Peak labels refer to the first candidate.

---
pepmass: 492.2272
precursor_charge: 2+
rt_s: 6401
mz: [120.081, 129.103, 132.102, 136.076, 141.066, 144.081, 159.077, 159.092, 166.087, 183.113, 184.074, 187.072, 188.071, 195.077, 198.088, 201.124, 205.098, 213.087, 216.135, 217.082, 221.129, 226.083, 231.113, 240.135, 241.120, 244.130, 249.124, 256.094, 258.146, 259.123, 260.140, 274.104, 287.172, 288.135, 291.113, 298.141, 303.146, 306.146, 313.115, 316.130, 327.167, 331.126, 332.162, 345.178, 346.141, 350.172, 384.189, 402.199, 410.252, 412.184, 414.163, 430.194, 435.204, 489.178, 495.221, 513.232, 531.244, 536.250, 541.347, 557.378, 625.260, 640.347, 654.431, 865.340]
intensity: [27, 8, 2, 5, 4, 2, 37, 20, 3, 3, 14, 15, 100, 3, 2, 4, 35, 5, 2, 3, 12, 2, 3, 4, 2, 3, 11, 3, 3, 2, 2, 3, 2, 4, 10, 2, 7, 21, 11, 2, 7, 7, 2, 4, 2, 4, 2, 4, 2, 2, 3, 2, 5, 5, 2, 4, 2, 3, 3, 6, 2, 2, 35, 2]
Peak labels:
ion	m/z
imm. F	120.081
a2	159.077
imm. W	159.092
b2	187.072
y1	205.098
int. GVT-H2O	240.135
int. SGV	244.130
b3-H2O	256.094
int. GVT	258.146
b3	274.104
y2-H2O	288.135
y2	306.146
b4-H2O	313.115
b4	331.126
int. TFT-H2O	332.162
int. SGVT	345.178
int. TFT	350.172
a5	402.199
b5-H2O	412.184
b5	430.194
y3-H2O	435.204
b6-H2O	513.232
b6	531.244
y4-H2O	536.250
Leading candidate: DASGVTFTW
Match probability: 99%
Modified residues: none | Theoretical neutral mass: 982.4396 Da | Precursor mass error: +0.2 ppm | Bond coverage: 7 of 8 | Species: Homo sapiens | Residues whose order the peaks leave open: D1-A2

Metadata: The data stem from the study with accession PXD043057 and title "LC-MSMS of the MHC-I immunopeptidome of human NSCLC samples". Material from Homo sapiens was analysed. The sample: material: lung tumor tissue; clinical group: non-small cell lung carcinoma; extract: MHC class I immunoprecipitation (W6/32), eluted peptides. These peptides were analyzed without prior protease digestion. The spectra were recorded on orbitrap.